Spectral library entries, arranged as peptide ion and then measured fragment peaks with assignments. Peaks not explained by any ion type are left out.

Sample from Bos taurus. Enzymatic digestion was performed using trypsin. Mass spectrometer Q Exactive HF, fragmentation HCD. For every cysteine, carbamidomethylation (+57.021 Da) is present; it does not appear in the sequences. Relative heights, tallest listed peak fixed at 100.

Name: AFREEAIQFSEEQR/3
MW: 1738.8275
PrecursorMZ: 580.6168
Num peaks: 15
175.12 45 y1
286.15 13 y2-17
303.18 40 y2
432.22 24 y3
561.27 26 y4
633.30 35 b5
648.30 92 y5
676.34 15 a6
704.34 100 b6
789.42 21 a7
795.36 90 y6
817.42 77 b7
906.39 32 y7-17
923.42 29 y7
945.48 35 b8
Certainty: 99%

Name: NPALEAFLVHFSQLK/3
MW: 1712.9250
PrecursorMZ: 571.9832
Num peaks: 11
147.11 59 y1
195.08 68 b2-17
212.10 82 b2
260.20 28 y2
266.11 26 b3-17
283.14 35 b3
314.17 23 internal ALE
475.29 31 y4
622.36 77 y5
759.42 100 y6
858.48 38 y7
Certainty: 99%

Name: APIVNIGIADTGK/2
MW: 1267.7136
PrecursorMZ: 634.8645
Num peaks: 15
141.10 68 a2
147.11 37 y1
169.10 100 b2
186.12 100 y2-18
282.18 69 b3
305.18 49 y3
310.21 20 internal PIV
353.26 19 a4
381.25 26 b4
491.24 34 y5
661.35 87 y7
774.43 22 y8
888.48 86 y9
987.55 73 y10
1100.62 21 y11
Certainty: 99%

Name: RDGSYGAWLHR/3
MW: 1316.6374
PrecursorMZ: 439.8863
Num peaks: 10
159.09 100 W immonium
175.12 93 y1
297.66 18 y4-17^2
312.18 40 y2
416.19 27 b4
425.26 54 y3
611.34 46 y4
636.27 38 b6
679.32 25 a7
707.31 35 b7
Certainty: 99%

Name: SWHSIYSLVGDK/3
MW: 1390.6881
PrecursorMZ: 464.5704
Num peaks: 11
147.11 100 y1
262.14 21 y2
319.16 74 y3
391.21 56 y7^2
411.18 16 b3
418.23 96 y4
498.21 19 b4
528.27 26 b9-18^2
531.32 89 y5
618.34 40 y6
843.38 16 b7-18
Certainty: 99%